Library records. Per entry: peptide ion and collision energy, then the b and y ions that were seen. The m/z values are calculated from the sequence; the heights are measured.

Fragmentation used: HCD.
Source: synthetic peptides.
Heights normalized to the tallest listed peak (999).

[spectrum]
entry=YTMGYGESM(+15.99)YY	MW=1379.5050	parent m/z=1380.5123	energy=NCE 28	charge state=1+
    m/z (Th)        Abund   assignment
     265.118          146           b2
     345.145          539           y2
     453.180          483           b4
     492.180          662           y3
     579.212          752           y4
     616.244          348           b5
     673.265          292           b6
     765.276          606           y6
     802.308          719           b7
     889.340          606           b8
     928.339          719           y7
     985.361          999           y8
    1036.375          640           b9
    1116.401          719           y9
    1199.438          404          b10

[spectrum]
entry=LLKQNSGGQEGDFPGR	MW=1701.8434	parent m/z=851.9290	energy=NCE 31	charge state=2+
    m/z (Th)        Abund   assignment
     175.119          110           y1
     227.175           70           b2
     232.140           40           y2
     329.193          430           y3
     355.270           60           b3
     476.262          999           y4
     483.329          310           b4
     591.289           50           y5
     597.372           60           b5
     648.310          280           y6
     674.797           40        y13^2
     684.404           50           b6
     738.845          879        y14^2
     741.425           20           b7
     777.353          160           y7
     795.387          170        y15^2
     905.411           50           y8
     926.505           20           b9
     962.433          150           y9
    1019.454          490          y10
    1055.548           30          b10
    1106.486          500          y11
    1220.529          859          y12
    1227.596          110          b12
    1348.588          639          y13
    1374.665           30          b13
    1476.683          130          y14

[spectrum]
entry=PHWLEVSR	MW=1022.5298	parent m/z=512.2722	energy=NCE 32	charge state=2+
    m/z (Th)        Abund   assignment
     175.119           70           y1
     235.119          809           b2
     262.151           20           y2
     361.219           70           y3
     421.198           60           b3
     463.746          559         y7^2
     490.262          110           y4
     603.346          390           y5
     789.425          999           y6
     926.484           70           y7

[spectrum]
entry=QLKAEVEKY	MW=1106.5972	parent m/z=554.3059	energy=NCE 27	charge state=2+
    m/z (Th)        Abund   assignment
     182.081          480           y1
     242.150          260           b2
     310.176          999           y2
     370.245           39           b3
     399.721           39         b7^2
     433.735          234         y7^2
     439.219          260           y3
     441.282           52           b4
     463.769          402         b8^2
     490.277           91         y8^2
     538.287          246           y4
     570.325          156           b5
     667.330          195           y5
     669.393          221           b6
     738.367          584           y6
     798.436          688           b7
     866.462          999           y7
     926.531          117           b8
     979.546           91           y8